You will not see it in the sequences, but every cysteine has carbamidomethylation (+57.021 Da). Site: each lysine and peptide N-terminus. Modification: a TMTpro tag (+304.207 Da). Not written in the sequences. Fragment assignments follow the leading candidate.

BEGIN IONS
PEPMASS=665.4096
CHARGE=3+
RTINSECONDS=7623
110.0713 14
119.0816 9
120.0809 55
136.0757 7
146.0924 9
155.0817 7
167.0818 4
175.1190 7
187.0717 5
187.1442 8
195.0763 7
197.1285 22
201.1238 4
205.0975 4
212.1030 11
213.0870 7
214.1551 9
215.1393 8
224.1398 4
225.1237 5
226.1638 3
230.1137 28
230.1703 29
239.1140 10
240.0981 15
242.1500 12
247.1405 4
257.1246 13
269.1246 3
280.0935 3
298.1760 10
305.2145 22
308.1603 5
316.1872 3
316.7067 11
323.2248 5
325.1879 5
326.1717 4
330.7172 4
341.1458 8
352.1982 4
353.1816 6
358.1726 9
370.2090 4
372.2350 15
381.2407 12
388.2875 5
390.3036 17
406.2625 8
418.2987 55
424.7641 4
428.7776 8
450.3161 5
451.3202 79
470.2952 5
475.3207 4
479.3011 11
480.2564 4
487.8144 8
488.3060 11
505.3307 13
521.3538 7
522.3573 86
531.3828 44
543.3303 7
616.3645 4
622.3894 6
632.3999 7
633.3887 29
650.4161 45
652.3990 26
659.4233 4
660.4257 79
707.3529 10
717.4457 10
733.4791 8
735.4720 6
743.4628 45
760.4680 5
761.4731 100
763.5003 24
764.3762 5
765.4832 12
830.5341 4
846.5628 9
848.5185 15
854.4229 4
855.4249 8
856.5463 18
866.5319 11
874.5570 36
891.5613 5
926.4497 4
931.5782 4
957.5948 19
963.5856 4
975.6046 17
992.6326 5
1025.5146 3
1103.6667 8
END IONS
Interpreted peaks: y1+ +K 451.3202, y1++ 226.1638, y2+ +A 522.3573, y3+ +Q 650.4161, y4+ +L 763.5003, y5+ +Q 891.5613, b1+ +I 418.2987, b2+ +I 531.3828, b3+ +E 660.4257, b4+ +T 761.4731, b5+ +L 874.5570, b6+ +T 975.6046, b7+ +Q 1103.6667, y2-NH3+ 505.3307, y3-NH3+ 633.3887, b4-H2O+ 743.4628, b5-H2O+ 856.5463, b6-H2O+ 957.5948, a1+ 390.3036, a4+ 733.4791, a5+ 846.5628, internal-TL-CO 187.1442, internal-TL-H2O 197.1285, internal-TQ-H2O 212.1030, internal-QL-CO 214.1551, internal-TL 215.1393, internal-TQ 230.1137, internal-QL 242.1500, internal-QQ 257.1246, internal-TLT-H2O 298.1760, internal-TLT 316.1872, internal-TQQ 358.1726, internal-QQL 370.2090, intact tag 305.2145
Match: IIETLTQQLQAK (99%)
Calculated mass: 1993.2069 Da
Explained intensity: 63%
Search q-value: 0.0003
Protein: Prefoldin subunit 2 (PFDN2, Q9UHV9)
Position in protein: 100-111
Protein's organism: Homo sapiens
Observed mass: 1993.207 Da
Order taken from the database: none

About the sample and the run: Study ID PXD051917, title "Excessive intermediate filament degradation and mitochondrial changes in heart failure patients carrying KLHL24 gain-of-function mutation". Organism: Homo sapiens. Proteolysis was carried out with trypsin. Fragmentation by HCD; spectra measured on Orbitrap Exploris 480.